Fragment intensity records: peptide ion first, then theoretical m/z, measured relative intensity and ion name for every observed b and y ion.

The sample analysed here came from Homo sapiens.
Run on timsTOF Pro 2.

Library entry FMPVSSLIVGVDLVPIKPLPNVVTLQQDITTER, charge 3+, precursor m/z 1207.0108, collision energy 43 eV
279.116, 17 "b2"
405.209, 26 "y3"
475.237, 36 "b4"
506.257, 27 "y4"
762.385, 43 "b7"
807.428, 42 "y14(2+)"
875.470, 33 "b8"
974.538, 24 "b9"
990.485, 81 "y8"
1003.592, 45 "b19(2+)"
1031.559, 11 "b10"
1081.613, 50 "y19(2+)"
1130.628, 25 "b11"
1131.147, 44 "y20(2+)"
1158.674, 100 "b22(2+)"
1204.617, 34 "y10"
1208.208, 31 "b23(2+)"
1245.202, 84 "y22(2+)"
1245.655, 24 "b12"
1294.737, 31 "y23(2+)"
1315.274, 28 "b25(2+)"
1323.247, 83 "y24(2+)"
1358.739, 31 "b13"
1372.781, 53 "y25(2+)"
1429.323, 25 "y26(2+)"
1457.807, 42 "b14"
1485.865, 72 "y27(2+)"
1529.382, 52 "y28(2+)"
1572.898, 25 "y29(2+)"
1670.958, 12 "y31(2+)"

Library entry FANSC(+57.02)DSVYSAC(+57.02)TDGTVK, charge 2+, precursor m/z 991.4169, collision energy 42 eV
246.181, 32 "y2"
333.156, 31 "b3"
420.188, 77 "b4"
519.277, 37 "y5"
580.218, 58 "b5"
620.325, 55 "y6"
695.245, 100 "b6"
780.356, 75 "y7"
851.393, 66 "y8"
881.346, 88 "b8"
938.425, 17 "y9"
1101.488, 45 "y10"
1131.441, 20 "b10"
1200.557, 15 "y11"
1287.589, 17 "y12"
1362.509, 37 "b12"
1402.615, 35 "y13"
1649.678, 17 "y15"

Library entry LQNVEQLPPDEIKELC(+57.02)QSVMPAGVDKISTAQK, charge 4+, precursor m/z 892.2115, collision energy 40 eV
242.150, 25 "b2"
275.171, 34 "y2"
356.193, 100 "b3"
388.237, 54 "y7(2+)"
455.261, 40 "b4"
534.288, 47 "y5"
584.304, 38 "b5"
607.841, 37 "y12(2+)"
647.372, 24 "y6"
673.361, 11 "y13(2+)"
712.362, 10 "b6"
722.895, 11 "y14(2+)"
825.446, 40 "b7"
830.440, 57 "y16(2+)"
890.494, 12 "y8"
922.499, 11 "b8"
989.563, 88 "y9"
1031.519, 41 "y19(2+)"
1046.584, 10 "y10"
1117.621, 52 "y11"
1214.674, 24 "y12"
1322.670, 12 "y24(2+)"
1371.196, 34 "y25(2+)"
1376.706, 24 "b12"

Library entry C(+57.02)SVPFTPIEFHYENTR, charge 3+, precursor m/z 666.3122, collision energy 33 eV
248.070, 54 "b2"
276.167, 11 "y2"
347.138, 50 "b3"
390.210, 56 "y3"
410.191, 26 "y6(2+)"
483.725, 44 "y7(2+)"
519.252, 34 "y4"
548.246, 93 "y8(2+)"
604.788, 32 "y9(2+)"
653.315, 81 "y10(2+)"
682.315, 26 "y5"
703.839, 100 "y11(2+)"
739.842, 21 "b12(2+)"
777.373, 22 "y12(2+)"
819.374, 10 "y6"
825.899, 40 "y13(2+)"
875.433, 50 "y14(2+)"
966.443, 37 "y7"
1031.487, 30 "b9"
1095.485, 51 "y8"
1208.569, 12 "y9"
1305.622, 11 "y10"
1406.670, 13 "y11"
1553.738, 11 "y12"

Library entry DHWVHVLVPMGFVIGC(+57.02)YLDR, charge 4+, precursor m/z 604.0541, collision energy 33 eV
403.230, 100 "y3"
542.290, 66 "b9(2+)"
566.293, 19 "y4"
675.300, 47 "b5"
726.324, 47 "y5"
783.345, 63 "y6"
986.521, 42 "b8"
1214.614, 41 "b10"

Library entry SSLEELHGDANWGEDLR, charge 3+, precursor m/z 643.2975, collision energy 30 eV
288.203, 54 "y2"
388.190, 54 "y6(2+)"
403.230, 53 "y3"
417.198, 6 "b4"
532.273, 20 "y4"
546.241, 29 "b5"
589.294, 100 "y5"
635.284, 18 "y11(2+)"
670.299, 7 "b12(2+)"
691.826, 14 "y12(2+)"
756.347, 13 "y13(2+)"
775.373, 25 "y6"
820.845, 30 "b15(2+)"
820.869, 38 "y14(2+)"
877.387, 39 "b16(2+)"
877.411, 37 "y15(2+)"
889.416, 32 "y7"
920.927, 16 "y16(2+)"
960.453, 9 "y8"
968.432, 6 "b9"
1039.469, 32 "b10"
1132.502, 13 "y10"
1153.512, 21 "b11"
1269.561, 6 "y11"

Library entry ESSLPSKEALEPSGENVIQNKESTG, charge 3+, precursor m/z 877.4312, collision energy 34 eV
417.198, 35 "b4"
635.299, 18 "y6"
638.312, 46 "y12(2+)"
678.338, 67 "b13(2+)"
706.849, 77 "b14(2+)"
730.355, 23 "y14(2+)"
763.358, 35 "y7"
771.370, 100 "b15(2+)"
876.442, 42 "y8"
877.926, 40 "b17(2+)"
934.468, 49 "b18(2+)"
1042.542, 35 "b10"
1089.553, 81 "y10"
1107.548, 42 "y21(2+)"
1171.584, 21 "b11"
1184.087, 42 "b22(2+)"
1207.606, 23 "y23(2+)"

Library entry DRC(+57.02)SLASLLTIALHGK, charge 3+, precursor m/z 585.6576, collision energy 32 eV
341.193, 47 "y3"
454.277, 50 "y4"
519.198, 37 "b4"
525.314, 70 "y5"
559.287, 86 "b10(2+)"
632.282, 68 "b5"
638.398, 44 "y6"
703.319, 12 "b6"
739.446, 100 "y7"
790.351, 47 "b7"
852.530, 26 "y8"
903.435, 63 "b8"
1016.519, 50 "b9"
1052.646, 21 "y10"
1230.651, 22 "b11"

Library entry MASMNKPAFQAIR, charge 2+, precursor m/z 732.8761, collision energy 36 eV
203.085, 23 "b2"
290.117, 19 "b3"
359.240, 14 "y3"
487.299, 9 "y4"
535.200, 10 "b5"
634.367, 13 "y5"
705.404, 18 "y6"
760.348, 4 "b7"
802.457, 100 "y7"
831.385, 5 "b8"
930.552, 23 "y8"
1044.595, 9 "y9"
1290.633, 15 "b12"